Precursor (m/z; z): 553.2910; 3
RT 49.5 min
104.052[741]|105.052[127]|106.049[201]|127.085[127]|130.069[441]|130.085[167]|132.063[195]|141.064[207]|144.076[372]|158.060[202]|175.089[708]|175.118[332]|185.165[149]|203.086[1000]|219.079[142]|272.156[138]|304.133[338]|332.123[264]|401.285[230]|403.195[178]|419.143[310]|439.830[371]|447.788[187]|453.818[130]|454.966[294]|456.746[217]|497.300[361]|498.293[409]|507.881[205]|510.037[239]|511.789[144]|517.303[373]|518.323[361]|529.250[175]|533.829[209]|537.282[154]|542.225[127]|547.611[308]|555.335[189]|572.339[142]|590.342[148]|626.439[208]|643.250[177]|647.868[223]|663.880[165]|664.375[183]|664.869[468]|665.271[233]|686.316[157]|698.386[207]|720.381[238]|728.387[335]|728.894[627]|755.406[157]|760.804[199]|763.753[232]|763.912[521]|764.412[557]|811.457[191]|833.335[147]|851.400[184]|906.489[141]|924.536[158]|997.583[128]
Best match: MAESMLAILC[Carbamidomethyl]HILR
How sure: 99%
Other candidates: none found
Modifications: carbamidomethylation on C10; Chemical formula: C71H124N20O19S3; Calculated mass: 1656.8514 Da; Precursor mass error: -0.1 ppm; Matched intensity: 39%; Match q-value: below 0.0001; Neutral mass: 1656.851 Da; Order not shown by the fragments: S4-L6, C10-H11
Labelled peaks:
175.12	y1
401.29	y3
698.39	y5
811.46	y6
924.54	y7
498.29	y8^2
663.88	y11^2
728.39	y12^2
763.91	y13^2
203.09	b2
332.12	b3
755.41	y13-NH3^2
175.09	a2
304.13	a3
547.61	precursor-NH3^3
104.05	imm M
764.41	y13^2 iso1

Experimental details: Species: Homo sapiens. Sample details: strain: HepaRG; material: differentiated HepaRG cells. Protein digestion was performed with trypsin. The spectra were recorded on 6550 iFunnel Q-TOF LC/MS.